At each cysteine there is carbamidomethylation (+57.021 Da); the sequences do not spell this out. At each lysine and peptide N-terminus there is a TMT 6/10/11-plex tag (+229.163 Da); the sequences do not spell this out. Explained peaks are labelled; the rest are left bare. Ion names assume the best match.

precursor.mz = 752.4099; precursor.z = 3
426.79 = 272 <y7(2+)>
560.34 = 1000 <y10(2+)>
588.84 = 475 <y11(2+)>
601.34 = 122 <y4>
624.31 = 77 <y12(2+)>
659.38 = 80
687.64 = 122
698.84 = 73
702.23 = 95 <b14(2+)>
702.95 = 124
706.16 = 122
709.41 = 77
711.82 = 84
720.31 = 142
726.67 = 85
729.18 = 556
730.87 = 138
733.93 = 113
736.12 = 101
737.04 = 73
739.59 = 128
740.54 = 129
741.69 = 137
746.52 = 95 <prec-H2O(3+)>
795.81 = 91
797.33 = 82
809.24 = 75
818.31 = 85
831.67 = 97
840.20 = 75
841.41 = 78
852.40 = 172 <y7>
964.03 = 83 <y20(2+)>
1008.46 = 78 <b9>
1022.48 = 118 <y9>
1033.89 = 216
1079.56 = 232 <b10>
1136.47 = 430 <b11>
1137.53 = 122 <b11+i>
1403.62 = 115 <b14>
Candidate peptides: {"VGPP(ox)GPSGNAGPP(ox)GPPGPAGK": "very low, 30%"}
Precursor neutral mass: 2254.208 Da

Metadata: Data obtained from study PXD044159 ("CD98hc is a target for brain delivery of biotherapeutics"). The sample under study is from Homo sapiens. For digestion, trypsin was used. Data were collected with CID fragmentation on Orbitrap Fusion. The fragment scans are low resolution (about ±0.5 m/z).